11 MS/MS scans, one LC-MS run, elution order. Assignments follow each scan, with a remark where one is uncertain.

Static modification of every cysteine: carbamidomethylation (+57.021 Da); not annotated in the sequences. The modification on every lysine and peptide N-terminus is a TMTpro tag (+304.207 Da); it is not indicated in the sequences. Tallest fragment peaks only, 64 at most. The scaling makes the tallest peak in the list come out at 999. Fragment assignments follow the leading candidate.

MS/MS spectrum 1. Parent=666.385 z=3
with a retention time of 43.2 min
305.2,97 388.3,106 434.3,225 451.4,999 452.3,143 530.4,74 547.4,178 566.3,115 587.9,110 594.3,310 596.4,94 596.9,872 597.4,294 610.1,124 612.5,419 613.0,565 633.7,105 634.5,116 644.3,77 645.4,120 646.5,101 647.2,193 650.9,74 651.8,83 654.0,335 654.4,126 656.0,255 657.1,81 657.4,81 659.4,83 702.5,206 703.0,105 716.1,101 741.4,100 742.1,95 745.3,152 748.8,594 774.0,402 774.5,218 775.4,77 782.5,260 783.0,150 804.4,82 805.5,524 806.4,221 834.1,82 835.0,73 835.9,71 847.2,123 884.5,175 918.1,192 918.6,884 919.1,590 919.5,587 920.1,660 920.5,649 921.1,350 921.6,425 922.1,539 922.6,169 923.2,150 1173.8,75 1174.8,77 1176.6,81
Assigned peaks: 451.4 = y(1) +K; 566.3 = y(2) +D; 596.9 = y(5)++ +PKP; 654.0 = y(6)++ +N; 702.5 = y(7)++ +P; 782.5 = y(8)++ +C; 434.3 = b(1) +E; 594.3 = b(2) +C; 805.5 = b(4) +PN; 774.0 = b(8)++; 1174.8 = y(5)-H2O; 452.3 = y(1) 13C; 806.4 = b(4) 13C
Potential peptides:
* ECPNPKPDK (0.75)

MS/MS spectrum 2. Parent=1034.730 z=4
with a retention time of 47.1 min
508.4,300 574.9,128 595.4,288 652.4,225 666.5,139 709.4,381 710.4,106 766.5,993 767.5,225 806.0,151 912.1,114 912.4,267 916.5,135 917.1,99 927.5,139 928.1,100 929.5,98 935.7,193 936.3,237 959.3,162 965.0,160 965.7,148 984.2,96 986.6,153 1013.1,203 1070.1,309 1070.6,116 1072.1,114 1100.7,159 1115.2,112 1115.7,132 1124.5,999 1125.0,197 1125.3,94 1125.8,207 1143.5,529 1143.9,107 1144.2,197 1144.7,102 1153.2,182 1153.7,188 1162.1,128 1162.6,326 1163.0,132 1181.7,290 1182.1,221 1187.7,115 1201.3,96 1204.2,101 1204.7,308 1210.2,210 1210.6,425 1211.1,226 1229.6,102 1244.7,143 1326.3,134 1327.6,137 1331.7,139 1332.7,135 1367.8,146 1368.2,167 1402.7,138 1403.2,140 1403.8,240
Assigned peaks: no ion series assigned
Potential peptides: unknown

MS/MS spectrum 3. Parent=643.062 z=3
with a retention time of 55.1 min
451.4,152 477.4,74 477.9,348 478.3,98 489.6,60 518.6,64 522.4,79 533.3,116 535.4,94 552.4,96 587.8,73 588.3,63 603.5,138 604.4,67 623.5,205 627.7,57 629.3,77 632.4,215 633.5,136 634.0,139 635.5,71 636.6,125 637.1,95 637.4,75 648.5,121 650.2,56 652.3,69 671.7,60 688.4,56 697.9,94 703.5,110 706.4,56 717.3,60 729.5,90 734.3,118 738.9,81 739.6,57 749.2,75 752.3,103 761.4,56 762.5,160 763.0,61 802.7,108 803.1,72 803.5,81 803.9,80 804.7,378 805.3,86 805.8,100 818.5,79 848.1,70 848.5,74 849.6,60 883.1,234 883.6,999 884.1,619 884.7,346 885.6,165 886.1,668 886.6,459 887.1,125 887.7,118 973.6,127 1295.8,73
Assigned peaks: 451.4 = y(1) +K; 522.4 = y(2) +A; 477.9 = y(3)++ +K; 535.4 = y(4)++ +D; 1295.8 = y(6) +PE; 648.5 = y(6)++; 697.9 = y(7)++ +V; 762.5 = y(8)++ +E; 533.3 = b(2) +VE; 632.4 = b(3) +V; 729.5 = b(4) +P; 973.6 = b(6) +ED; 703.5 = b(7)++ +K; 738.9 = b(8)++ +A; 637.1 = parent-H2O+++
Potential peptides:
* VEVPEDKAK (0.99)

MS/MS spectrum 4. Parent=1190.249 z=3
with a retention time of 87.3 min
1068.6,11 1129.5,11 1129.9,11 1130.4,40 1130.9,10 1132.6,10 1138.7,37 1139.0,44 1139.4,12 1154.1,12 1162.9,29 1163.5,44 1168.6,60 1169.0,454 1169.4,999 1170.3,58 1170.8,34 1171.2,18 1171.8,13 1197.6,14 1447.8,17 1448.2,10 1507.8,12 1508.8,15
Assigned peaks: no ion series assigned
Potential peptides: no reliable match

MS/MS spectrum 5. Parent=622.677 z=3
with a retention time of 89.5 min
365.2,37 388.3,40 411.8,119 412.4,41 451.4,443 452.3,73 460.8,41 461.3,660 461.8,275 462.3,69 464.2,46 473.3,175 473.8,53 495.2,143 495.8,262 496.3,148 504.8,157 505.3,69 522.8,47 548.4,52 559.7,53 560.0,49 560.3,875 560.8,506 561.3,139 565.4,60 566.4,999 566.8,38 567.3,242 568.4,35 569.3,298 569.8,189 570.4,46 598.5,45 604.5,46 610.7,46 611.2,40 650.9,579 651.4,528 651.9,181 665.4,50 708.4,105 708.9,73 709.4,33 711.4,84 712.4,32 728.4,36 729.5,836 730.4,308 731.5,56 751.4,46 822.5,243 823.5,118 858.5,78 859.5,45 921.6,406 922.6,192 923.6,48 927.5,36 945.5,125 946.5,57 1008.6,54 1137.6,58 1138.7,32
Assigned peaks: no ion series assigned
Potential peptides: unidentified

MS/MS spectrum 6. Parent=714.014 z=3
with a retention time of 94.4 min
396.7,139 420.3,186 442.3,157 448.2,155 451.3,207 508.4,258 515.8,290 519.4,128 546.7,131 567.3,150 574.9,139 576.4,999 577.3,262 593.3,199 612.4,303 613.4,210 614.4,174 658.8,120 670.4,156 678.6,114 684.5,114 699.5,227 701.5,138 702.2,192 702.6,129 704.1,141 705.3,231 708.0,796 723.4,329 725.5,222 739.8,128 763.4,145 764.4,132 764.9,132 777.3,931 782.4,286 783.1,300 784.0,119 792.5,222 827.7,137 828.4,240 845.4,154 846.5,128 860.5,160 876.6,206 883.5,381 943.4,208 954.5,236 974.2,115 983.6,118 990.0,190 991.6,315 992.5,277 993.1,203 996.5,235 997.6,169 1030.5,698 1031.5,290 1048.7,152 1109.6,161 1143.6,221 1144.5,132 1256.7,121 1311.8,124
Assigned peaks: 448.2 = y(3) +SWR; 519.4 = y(4) +A; 828.4 = y(7) +DHG; 943.4 = y(8) +D; 1030.5 = y(9) +S; 515.8 = y(9)++; 1143.6 = y(10) +L; 1256.7 = y(11) +L; 860.5 = y(15)++; 420.3 = b(1) +D; 723.4 = b(4) +GVF; 883.5 = b(5) +C; 996.5 = b(6) +L; 1109.6 = b(7) +L; 1311.8 = b(9) +SD; 974.2 = b(15)-H2O++; 576.4 = y(5) or b(3); 782.4 = y(13)++ or b(11)++; 708.0 = parent-H2O+++; 997.6 = b(6) 13C; 1031.5 = y(9) 13C; 1144.5 = y(10) 13C
Potential peptides:
* DGVFCLLSDDHGASWR via the M+1 peak (0.90)

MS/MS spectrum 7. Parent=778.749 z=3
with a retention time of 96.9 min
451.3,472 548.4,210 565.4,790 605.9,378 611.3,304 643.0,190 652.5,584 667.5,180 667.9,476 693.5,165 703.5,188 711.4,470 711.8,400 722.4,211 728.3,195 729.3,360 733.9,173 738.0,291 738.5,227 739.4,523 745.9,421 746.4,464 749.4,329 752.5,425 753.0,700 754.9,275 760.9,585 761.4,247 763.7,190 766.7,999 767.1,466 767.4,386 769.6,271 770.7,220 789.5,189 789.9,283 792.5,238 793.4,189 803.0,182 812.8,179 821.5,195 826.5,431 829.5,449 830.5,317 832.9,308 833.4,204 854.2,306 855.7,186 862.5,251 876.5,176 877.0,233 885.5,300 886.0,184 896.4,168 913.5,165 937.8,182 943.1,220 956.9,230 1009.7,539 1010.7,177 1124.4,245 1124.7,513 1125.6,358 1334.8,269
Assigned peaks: no ion series assigned
Potential peptides: no confident match

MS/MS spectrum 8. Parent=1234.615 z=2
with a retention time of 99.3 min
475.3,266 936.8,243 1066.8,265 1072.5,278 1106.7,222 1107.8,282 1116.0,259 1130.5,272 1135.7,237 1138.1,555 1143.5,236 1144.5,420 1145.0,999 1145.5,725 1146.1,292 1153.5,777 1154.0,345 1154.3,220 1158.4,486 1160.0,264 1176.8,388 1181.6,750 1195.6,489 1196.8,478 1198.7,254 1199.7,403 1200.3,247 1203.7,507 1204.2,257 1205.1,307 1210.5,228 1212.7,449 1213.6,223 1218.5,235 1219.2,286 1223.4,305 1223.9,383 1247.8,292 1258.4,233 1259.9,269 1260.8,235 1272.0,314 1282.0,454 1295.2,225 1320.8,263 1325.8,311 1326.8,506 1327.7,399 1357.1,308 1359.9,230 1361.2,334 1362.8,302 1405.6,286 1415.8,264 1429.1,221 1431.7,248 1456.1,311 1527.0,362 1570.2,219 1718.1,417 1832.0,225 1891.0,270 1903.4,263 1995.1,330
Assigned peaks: no ion series assigned
Potential peptides: none found

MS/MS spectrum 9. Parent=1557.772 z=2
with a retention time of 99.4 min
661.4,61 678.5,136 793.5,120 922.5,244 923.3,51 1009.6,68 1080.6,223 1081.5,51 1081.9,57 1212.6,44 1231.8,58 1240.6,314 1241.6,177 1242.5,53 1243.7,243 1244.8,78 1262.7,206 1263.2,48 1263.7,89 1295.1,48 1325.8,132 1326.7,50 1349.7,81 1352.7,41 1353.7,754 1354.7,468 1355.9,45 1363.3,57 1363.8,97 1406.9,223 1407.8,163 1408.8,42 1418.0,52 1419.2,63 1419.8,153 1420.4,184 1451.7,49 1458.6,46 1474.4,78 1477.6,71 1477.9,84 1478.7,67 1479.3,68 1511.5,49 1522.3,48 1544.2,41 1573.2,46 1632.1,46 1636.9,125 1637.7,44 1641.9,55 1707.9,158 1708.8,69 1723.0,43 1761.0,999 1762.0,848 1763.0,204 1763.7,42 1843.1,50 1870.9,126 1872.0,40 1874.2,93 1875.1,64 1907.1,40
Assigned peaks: no ion series assigned
Potential peptides: no reliable match

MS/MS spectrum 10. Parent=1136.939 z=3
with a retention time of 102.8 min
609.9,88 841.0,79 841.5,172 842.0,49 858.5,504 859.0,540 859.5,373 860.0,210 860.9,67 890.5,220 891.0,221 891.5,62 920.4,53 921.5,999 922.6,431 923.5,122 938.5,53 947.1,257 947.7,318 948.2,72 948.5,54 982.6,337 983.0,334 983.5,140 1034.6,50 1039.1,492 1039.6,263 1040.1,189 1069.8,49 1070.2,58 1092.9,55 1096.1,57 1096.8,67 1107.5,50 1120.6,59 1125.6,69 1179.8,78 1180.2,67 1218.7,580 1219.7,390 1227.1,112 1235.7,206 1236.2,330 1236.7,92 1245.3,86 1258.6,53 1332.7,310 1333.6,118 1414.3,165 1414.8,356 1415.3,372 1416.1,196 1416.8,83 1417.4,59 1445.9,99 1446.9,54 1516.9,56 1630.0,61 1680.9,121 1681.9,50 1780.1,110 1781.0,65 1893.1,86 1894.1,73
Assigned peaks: no ion series assigned
Potential peptides: no reliable match

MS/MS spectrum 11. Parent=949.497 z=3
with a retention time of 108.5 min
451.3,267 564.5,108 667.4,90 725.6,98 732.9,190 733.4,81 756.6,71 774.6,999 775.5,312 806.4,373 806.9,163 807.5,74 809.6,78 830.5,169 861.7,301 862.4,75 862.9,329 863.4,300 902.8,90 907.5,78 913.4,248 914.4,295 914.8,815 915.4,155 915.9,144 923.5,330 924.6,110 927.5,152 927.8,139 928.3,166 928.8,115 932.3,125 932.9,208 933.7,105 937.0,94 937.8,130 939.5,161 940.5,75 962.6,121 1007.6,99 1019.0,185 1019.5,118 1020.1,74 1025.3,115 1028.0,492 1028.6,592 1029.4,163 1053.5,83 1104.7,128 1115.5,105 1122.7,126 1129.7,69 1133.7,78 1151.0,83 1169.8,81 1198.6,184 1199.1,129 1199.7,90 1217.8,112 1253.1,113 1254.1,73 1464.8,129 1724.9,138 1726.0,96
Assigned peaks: 451.3 = y(1) +K; 564.5 = y(2) +L; 774.6 = y(4) +PL; 861.7 = y(5) +S; 1122.7 = y(7) +CT; 914.4 = y(13)++; 1019.0 = y(15)++ +LP; 923.5 = b(5); 1464.8 = b(10); 1724.9 = b(12) +FI; 862.9 = b(12)++; 756.6 = y(4)-H2O; 1104.7 = y(7)-H2O; 1217.8 = y(8)-H2O; 1028.0 = b(15)-H2O++; 667.4 = a(3); 806.4 = b(11)++ or y(11)++; 962.6 = y(6) or y(14)++; 775.5 = y(4) 13C; 924.6 = b(5) 13C; 1726.0 = b(12) 13C
Potential peptides:
* EM[Oxidation]NDLPDTEVFICTSPLLK (0.99)

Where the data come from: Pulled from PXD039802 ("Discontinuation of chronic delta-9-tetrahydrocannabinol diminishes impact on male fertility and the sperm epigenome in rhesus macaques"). The biological source of the sample is Macaca mulatta. Experimental condition: run type: fraction series; material: seminal fluid; mixed conditions: pre-THC, moderate THC, heavy THC and post-discontinuation samples plus pooled reference. Digested with trypsin. The instrument was Orbitrap Fusion. Fragment m/z values are accurate only to about 0.5.